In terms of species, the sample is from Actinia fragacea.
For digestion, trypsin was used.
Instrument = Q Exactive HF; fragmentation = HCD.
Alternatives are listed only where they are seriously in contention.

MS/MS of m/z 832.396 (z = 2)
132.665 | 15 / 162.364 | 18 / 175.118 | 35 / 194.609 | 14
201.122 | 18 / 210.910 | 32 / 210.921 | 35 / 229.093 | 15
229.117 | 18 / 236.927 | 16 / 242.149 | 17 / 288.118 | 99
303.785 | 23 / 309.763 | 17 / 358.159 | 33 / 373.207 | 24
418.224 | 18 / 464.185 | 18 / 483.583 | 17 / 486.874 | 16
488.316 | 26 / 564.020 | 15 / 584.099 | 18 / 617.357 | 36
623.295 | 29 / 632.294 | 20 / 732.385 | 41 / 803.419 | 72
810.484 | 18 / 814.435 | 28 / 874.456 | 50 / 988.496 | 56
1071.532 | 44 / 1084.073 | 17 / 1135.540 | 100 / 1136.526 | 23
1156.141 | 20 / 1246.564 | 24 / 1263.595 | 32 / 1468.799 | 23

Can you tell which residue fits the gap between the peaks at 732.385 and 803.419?
The spacing comes out at 71.034. That corresponds to alanine (A), residue mass 71.037.

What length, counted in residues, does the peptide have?
15 residues in total.

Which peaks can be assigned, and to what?
175.118 = y1 +R, 488.316 = y4 +SLL, 617.357 = y5 +E, 732.385 = y6 +D, 803.419 = y7 +A, 874.456 = y8 +A, 988.496 = y9 +N, 1135.540 = y10 +M[Oxidation], 1263.595 = y11 +Q, 632.294 = y11²⁺, 288.118 = b3 +TAD, 1071.532 = y10-CH4SO, 1246.564 = y11-NH3, 623.295 = y11-H2O²⁺, 201.122 = SL internal, 229.117 = DL internal, 242.149 = LQ internal

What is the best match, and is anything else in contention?
* TADLQM[Oxidation]NAADESLLR (confidence 0.99)

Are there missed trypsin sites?
None.